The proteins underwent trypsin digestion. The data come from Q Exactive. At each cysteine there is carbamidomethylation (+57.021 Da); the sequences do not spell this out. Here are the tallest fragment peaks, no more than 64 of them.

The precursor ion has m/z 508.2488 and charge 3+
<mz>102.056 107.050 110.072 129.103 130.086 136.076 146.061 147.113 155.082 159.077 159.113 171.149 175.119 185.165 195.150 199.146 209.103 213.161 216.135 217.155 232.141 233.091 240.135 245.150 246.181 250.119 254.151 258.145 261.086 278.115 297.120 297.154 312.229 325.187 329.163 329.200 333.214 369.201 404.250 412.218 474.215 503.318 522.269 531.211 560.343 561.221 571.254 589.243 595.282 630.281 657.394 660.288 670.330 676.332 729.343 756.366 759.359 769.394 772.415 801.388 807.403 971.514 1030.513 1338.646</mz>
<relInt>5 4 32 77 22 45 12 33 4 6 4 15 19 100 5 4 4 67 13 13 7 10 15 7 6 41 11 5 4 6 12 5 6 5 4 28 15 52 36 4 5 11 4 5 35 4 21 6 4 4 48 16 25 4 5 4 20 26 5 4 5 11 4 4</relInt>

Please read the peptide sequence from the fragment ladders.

The 3+ precursor at m/z 508.2488 corresponds to a neutral mass of 1521.725 Da.

y series | from C-terminus | start H2O + H+ (19.018):
y1 147.113: +128.095 = K
y2 246.181: +99.068 = V
y3 333.214: +87.033 = S
y4 404.250: +71.036 = A
y5 503.318: +99.068 = V
y6 560.343: +57.025 = G
y7 657.394: +97.051 = P
y8 772.415: +115.021 = D
y10 1030.513: +258.098 = a mass that would fit E + E
How far from the last y ion to MH+? 492.22 = a gap, left open

These singly charged ions give only part of the sequence: <gap 492.22><gap 258.098>DPGVASVK.

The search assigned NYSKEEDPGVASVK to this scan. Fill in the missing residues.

492.22: NYSK, 492.233 by calculation
258.098: EE, 258.085 by calculation
Whole peptide: calculated 1521.731 Da, measured 1521.725.

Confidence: almost certain, 99%
Interpreted peaks:
129.103,y1-H2O
657.394,y7
136.076,imm Y
250.119,a2
404.250,y4
560.343,y6
147.113,y1
329.200,y7 2+
130.086,y1-NH3
240.135,internal VAS-H2O
333.214,y3
503.318,y5
254.151,internal PGV
246.181,y2
278.115,b2
102.056,imm E
772.415,y8
325.187,internal PGVA
258.145,internal VAS
412.218,internal PGVAS
1030.513,y10
630.281,b12-H2O 2+
261.086,b2-NH3